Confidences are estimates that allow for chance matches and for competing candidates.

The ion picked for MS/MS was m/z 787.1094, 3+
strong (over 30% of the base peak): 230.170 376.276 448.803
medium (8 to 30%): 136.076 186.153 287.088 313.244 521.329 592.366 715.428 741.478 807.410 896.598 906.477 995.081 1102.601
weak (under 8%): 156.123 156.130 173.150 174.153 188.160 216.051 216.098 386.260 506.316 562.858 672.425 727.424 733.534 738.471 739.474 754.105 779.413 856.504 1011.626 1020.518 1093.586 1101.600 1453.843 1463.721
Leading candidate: [+229.1629]-DAYK[+100.0160]VNTNLDYK[+229.1629]K[+229.1629]
How sure: 85%
Next best: other [15%]
Precursor mass error: +1.0 ppm; Bonds covered: 8 of 12; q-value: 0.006; Observed mass: 2358.306 Da
Ions assigned: [(136.08, "imm Y"), (216.10, "int NT"), (230.17, "cleaved tag"), (376.28, "y1"), (448.80, "y3^2+"), (506.32, "y4^2+"), (521.33, "int YK[+229.1629]"), (562.86, "y5^2+"), (727.42, "y8^2+"), (733.53, "y2"), (779.41, "a4"), (807.41, "b4"), (896.60, "y3"), (906.48, "b5"), (1011.63, "y4"), (1020.52, "b6"), (1453.84, "y8"), (1463.72, "b10")]

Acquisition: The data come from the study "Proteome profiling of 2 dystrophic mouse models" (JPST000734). Derived from Mus musculus. Recorded for this sample: strain: C57BL/6 background; material: tibialis anterior muscle; health: mixed: healthy and Duchenne muscular dystrophy models; time: 16 weeks of age; multiplexed genotypes: wild type, mdx, mdx52 (3 mice each); fraction: IEF fraction 52. Protein cleavage by trypsin. Mass spectrometer: Q Exactive. Fragmentation method: HCD.